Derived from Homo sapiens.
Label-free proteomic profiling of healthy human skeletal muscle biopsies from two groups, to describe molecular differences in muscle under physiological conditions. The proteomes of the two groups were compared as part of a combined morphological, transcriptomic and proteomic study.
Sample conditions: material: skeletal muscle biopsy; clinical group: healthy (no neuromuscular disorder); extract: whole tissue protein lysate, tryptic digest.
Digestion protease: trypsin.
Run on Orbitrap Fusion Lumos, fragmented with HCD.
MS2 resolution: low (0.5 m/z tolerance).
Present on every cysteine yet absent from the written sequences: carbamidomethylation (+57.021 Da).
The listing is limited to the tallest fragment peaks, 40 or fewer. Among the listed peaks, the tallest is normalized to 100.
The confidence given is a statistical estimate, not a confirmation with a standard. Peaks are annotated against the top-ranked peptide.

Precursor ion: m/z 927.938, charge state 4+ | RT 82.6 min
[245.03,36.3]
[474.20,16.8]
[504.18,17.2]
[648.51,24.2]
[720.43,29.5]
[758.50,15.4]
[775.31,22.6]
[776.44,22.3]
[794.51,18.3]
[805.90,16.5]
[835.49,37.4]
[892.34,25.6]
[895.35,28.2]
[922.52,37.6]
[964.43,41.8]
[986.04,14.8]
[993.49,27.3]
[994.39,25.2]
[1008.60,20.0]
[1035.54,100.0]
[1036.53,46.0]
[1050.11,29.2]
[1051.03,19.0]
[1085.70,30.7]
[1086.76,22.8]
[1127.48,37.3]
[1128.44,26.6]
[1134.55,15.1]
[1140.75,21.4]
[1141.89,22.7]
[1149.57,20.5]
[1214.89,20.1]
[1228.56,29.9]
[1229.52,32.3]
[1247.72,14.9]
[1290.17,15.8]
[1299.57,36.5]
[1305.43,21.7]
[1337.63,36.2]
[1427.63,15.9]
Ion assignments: 474.20 (y4) | 720.43 (y6) | 835.49 (y7) | 964.43 (y8) | 1127.48 (y9) | 1228.56 (y10) | 1299.57 (y11) | 1427.63 (y12) | 993.49 (y17++) | 1050.11 (y18++) | 1085.70 (y19++) | 1337.63 (y23++) | 892.34 (y23+++) | 775.31 (b6) | 922.52 (b7) | 1035.54 (b8) | 805.90 (b13++) | 1036.53 (b8 M+1) | 1128.44 (y9 M+1)
Top hit: KIEFEQFLPM[Oxidation]MQ[Deamidated]AISNNKDQATYEDFVEGLR
Confidence: low
Lower-ranked matches: KIEFEQFLPM[Oxidation]MQAISNNKDQATYEDFVEGLR via the M+1 peak, very low; KIEFEQ[Deamidated]FLPM[Oxidation]MQAISNNKDQATYEDFVEGLR, very low
Observed mass: 3707.723 Da